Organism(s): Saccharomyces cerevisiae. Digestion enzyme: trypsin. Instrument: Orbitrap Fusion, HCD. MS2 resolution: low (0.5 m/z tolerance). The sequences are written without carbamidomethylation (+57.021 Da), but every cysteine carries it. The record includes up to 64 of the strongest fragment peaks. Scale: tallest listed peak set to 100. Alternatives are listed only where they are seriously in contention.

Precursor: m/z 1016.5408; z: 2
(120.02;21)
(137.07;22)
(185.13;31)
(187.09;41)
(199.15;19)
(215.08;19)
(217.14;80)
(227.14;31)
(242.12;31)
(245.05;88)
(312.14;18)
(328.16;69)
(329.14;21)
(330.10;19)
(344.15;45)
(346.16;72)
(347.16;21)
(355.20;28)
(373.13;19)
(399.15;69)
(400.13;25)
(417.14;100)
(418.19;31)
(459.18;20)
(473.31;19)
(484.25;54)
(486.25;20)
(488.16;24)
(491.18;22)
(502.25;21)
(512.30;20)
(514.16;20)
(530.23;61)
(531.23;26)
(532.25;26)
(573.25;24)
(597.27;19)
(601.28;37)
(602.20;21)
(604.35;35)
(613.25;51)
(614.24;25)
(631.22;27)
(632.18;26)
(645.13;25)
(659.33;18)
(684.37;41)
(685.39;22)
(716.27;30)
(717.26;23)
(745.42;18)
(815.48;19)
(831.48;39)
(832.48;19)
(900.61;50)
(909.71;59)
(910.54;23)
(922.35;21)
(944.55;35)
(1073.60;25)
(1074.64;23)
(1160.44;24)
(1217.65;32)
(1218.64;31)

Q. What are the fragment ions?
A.
mz,ion
242.12,y2
355.20,y3
484.25,y4
597.27,y5
684.37,y6
831.48,y7
944.55,y8
1073.60,y9
1217.65,y11
645.13,y12++
909.71,y17++
215.08,b2
312.14,b3
459.18,b4
631.22,b6
815.48,b8
137.07,y1-H2O
613.25,b6-H2O
187.09,a2
120.02,immonium F
614.24,b6-H2O iso1
685.39,y6 iso1
832.48,y7 iso1
1218.64,y11 iso1

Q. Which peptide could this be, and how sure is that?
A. DVPFTAIAGSEIFSLELSK(+8.01)
Conf.: confident